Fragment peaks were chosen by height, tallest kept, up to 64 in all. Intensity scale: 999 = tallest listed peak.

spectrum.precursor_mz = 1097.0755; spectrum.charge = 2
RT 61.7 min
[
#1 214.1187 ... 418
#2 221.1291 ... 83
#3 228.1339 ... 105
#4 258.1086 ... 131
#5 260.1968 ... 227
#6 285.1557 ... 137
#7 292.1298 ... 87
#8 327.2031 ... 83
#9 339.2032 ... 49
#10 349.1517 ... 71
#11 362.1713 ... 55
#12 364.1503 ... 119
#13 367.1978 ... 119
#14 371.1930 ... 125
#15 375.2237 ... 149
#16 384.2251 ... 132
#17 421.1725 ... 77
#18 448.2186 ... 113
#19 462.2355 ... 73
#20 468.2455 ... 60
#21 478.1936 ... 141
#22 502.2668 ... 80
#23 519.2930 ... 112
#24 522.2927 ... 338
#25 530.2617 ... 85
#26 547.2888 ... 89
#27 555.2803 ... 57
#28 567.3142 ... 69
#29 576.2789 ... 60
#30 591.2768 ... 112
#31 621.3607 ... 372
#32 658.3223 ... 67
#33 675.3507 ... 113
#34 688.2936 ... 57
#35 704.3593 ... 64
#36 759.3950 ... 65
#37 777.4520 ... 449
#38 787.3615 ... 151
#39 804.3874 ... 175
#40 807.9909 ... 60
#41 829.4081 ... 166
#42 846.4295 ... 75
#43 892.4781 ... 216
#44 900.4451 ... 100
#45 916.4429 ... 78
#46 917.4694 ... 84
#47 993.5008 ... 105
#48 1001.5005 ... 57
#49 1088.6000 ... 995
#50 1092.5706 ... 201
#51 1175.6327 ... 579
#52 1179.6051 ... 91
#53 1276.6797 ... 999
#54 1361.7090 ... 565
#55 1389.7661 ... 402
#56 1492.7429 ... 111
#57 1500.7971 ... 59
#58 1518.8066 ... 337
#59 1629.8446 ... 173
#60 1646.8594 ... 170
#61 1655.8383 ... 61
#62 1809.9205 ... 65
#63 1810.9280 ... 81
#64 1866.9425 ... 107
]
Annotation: 214.1187 b2, 228.1339 int. NL, 258.1086 int. QE, 260.1968 y2, 285.1557 int. NLG, 292.1298 int. YQ, 327.2031 b3, 349.1517 int. GYQ, 362.1713 int. VFD, 367.1978 b4-NH3, 371.1930 int. QEI, 375.2237 y3, 384.2251 b4, 421.1725 int. YQE, 448.2186 int. NLGY, 462.2355 int. LGYQ, 468.2455 int. PVDGV, 478.1936 int. GYQE, 519.2930 a5, 522.2927 y4, 530.2617 b5-NH3, 547.2888 b5, 567.3142 int. PVDGVV, 621.3607 y5, 658.3223 b6-NH3, 675.3507 b6, 777.4520 y7, 787.3615 b7-NH3, 804.3874 b7, 892.4781 y8, 900.4451 b8-NH3, 917.4694 b8, 1001.5005 b9-NH3, 1088.6000 y10, 1175.6327 y11, 1276.6797 y12, 1389.7661 y13, 1500.7971 y14-H2O, 1518.8066 y14, 1629.8446 y15-NH3, 1646.8594 y15, 1809.9205 y16, 1810.9280 y16 iso1, 1866.9425 y17
Proposed sequence: VNLGYQEITSPVDGVVFDLK - 99%
Theoretical neutral mass: 2192.1365 Da; Intensity explained: 79%; Bond coverage: 15 of 19; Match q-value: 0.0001; Protein: HlyD family of secretion proteins (hlyD, P74175); Protein's organism: Synechocystis sp.; Neutral mass: 2192.136 Da; Residues whose order the peaks leave open: V1-N2, P11-V12, G14-V15, L19-K20

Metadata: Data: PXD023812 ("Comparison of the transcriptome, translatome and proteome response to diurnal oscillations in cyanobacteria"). The sample analysed here came from Synechocystis sp. PCC 6803 substr. GT-I. Sample conditions: strain: PCC 6803 substrain GT-I; material: cells; medium: BG-11; setting: turbidostat photobioreactor, artificial day-night light regime, 7% CO2. Digestion of the proteins employed trypsin. Setup: Q Exactive HF, HCD.